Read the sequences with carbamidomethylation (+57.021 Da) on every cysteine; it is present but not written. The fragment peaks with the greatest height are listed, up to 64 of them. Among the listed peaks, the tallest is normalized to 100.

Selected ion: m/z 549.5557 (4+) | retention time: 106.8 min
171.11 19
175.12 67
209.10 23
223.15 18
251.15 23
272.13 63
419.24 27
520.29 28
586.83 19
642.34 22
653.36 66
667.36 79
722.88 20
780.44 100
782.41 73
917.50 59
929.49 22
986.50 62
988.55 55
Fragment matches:
* 175.12 = y1 +R
* 419.24 = y3 +PF
* 520.29 = y4 +T
* 667.36 = y5 +F
* 780.44 = y6 +L
* 917.50 = y7 +H
* 988.55 = y8 +A
* 586.83 = y10²⁺ +AL
* 653.36 = b7
* 642.34 = y11-H2O²⁺
* 171.11 = int VA
* 209.10 = int AH
* 223.15 = int HL-CO
* 251.15 = int HL
* 272.13 = int DVG
Likeliest peptide: VKDVGPGVAAEALAHLFTPFR
Match confidence: strong
Modifications: none | Molecular formula: C102H159N27O27 | Calculated mass: 2194.1899 Da | Error: +1.7 ppm | Bond coverage: 9 of 20 | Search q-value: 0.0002 | Order not shown by the fragments: V1-G7, V8-E11, A12-L13, P19-F20

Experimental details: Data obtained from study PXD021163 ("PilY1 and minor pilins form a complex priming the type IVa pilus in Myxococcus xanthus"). Species: Myxococcus xanthus DK 1622. The digestion used trypsin. The mass spectrometer was Q Exactive.